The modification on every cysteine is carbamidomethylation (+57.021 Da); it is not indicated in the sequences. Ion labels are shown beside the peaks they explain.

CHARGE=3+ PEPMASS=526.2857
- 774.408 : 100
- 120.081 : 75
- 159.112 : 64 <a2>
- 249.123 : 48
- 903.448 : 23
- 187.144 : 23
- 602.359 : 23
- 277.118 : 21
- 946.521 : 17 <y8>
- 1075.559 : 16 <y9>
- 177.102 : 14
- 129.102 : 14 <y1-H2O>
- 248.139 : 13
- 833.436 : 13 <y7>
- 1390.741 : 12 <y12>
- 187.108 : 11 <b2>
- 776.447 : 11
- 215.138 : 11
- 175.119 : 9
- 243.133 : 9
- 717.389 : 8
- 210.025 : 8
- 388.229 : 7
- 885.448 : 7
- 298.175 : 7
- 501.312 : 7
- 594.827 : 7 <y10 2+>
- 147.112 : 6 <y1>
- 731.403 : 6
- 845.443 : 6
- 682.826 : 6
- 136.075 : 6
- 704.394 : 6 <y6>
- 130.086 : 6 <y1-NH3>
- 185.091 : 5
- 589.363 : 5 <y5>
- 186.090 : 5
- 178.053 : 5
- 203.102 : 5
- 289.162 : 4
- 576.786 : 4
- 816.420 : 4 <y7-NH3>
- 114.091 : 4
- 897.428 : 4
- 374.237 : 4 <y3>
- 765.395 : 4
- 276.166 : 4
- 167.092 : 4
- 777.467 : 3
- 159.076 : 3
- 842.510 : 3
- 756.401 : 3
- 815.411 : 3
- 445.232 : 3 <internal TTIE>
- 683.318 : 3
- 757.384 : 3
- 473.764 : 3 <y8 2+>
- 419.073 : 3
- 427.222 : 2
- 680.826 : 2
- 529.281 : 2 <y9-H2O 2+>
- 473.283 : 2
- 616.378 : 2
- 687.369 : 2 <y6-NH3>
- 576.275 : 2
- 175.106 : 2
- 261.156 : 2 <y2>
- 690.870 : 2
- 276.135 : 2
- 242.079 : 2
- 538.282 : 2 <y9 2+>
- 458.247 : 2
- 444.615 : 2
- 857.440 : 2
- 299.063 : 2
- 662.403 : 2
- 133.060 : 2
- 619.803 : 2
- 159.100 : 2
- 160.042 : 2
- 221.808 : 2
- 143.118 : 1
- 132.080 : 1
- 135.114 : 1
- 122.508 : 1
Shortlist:
#1 SVTTIEIEDSKINK (99%)
Mods: none
Calculated mass: 1575.8356 Da
Precursor error: -0.2 ppm
Matched intensity: 26%
Bond coverage: 10 of 13
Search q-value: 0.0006
Protein: Flagellin biosynthesis protein FlgD (Fjoh_4068, A5FCJ7)
Position in protein: 96-109
Observed mass: 1575.835 Da
Order taken from the database: S1-V2, S10-K11

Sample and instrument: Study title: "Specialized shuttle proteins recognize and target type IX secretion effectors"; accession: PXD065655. In terms of species, the sample is from Flavobacterium johnsoniae. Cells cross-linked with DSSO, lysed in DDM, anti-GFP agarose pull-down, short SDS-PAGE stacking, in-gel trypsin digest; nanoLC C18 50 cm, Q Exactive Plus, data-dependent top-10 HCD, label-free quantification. Experimental condition: strain: CJ1827 (streptomycin-resistant derivative of ATCC 17061); material: cell lysate; medium: Casitone Yeast Extract (CYE); extract: anti-GFP co-immunoprecipitation after DSSO cross-linking. Enzymatic digestion was performed using trypsin. MS used: Q Exactive Plus. Fragment m/z values are singly charged equivalents where a charge could be assigned, and as recorded otherwise.